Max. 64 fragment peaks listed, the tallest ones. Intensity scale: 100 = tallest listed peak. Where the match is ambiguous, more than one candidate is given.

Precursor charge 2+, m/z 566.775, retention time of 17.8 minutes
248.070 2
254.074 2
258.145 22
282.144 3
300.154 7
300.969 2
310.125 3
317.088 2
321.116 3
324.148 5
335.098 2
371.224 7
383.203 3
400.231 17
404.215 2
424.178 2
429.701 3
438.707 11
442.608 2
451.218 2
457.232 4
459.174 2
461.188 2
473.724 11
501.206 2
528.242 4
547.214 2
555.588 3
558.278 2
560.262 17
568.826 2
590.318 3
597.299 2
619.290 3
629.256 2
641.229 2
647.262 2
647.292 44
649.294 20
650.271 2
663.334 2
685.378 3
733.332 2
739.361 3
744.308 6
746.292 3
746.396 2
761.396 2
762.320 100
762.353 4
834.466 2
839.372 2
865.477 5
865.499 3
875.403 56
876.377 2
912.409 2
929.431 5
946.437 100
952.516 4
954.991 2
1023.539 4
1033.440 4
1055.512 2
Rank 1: SVALDSC[+57.0215]PQR (firm, 99%)
Modified residues: carbamidomethylation on C7
Formula: C45H77N15O17S
Theoretical neutral mass: 1131.5343 Da
Explained intensity: 72%
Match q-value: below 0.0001
Source protein: Small ribosomal subunit protein uS12 (rpsL, A5FMY5)
Location: 21-30
Species: Flavobacterium johnsoniae
Observed mass: 1131.535 Da
Peak labels:
mz,ion
248.07,internal SC[+57.0215]
258.15,b3
300.15,internal ALD
324.15,y5 2+
371.22,b4
383.20,y3-NH3
400.23,y3
473.72,y8 2+
560.26,y4
647.29,y5
744.31,y6-H2O
762.32,y6
875.40,y7
946.44,y8

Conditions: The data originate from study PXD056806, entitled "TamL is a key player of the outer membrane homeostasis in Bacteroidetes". The sample was sourced from Flavobacterium johnsoniae. The peptides result from digestion with trypsin. The measurements were made on timsTOF Pro.